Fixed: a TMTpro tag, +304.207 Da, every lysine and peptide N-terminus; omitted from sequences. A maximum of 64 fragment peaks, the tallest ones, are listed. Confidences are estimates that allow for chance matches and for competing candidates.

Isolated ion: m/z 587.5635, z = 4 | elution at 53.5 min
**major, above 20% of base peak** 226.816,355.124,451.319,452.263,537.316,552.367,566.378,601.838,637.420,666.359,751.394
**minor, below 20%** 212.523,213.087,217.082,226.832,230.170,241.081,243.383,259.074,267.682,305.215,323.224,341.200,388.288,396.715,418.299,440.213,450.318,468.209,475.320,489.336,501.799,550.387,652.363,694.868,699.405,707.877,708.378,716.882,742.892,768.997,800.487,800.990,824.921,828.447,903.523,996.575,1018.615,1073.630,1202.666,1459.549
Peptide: IRDVDVAEETSEM[Oxidation]TK - almost certain, 99%
PTMs: oxidation on M13
Chemical formula: C86[13C]14H169N21[15N]4O36S
Calculated monoisotopic mass: 2346.2234 Da
Error: +0.6 ppm
Backbone bonds with an ion: 11 of 14
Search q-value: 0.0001
Protein match: Flagellin (flaA, Q6MQQ2)
Measured neutral mass: 2346.225 Da
Residues whose order the peaks leave open: R2-D5
Peak labels: internal-SE = 217.082, y2-H2O 2+ = 267.682, intact tag = 305.215, y3-H2O 2+ = 341.200, b1 = 418.299, y1 = 451.319, b5 2+ = 452.263, b6 2+ = 501.799, b7 2+ = 537.316, y2 = 552.367, b8 2+ = 601.838, b9 2+ = 666.359, y3 = 699.405, b10-H2O 2+ = 707.877, b10-H2O 2+ M+1 = 708.378, b10 2+ = 716.882, b11-H2O 2+ = 751.394, b12 2+ = 824.921, y4 = 828.447, b5 = 903.523, b7 = 1073.630, b8 = 1202.666

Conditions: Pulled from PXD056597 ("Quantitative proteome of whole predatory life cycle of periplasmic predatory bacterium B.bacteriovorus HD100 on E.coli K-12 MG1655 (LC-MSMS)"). The specimen is from Bdellovibrio bacteriovorus HD100. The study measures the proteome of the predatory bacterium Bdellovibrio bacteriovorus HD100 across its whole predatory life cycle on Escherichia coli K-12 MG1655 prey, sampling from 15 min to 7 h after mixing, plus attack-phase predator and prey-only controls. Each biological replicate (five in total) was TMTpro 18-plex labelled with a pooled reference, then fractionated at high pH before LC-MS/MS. The sample: strain: HD100 and K-12 MG1655; material: cell pellet; genotype: wild type; medium: Ca/HEPES buffer. Proteolysis: trypsin. Instrument | Orbitrap Fusion Lumos.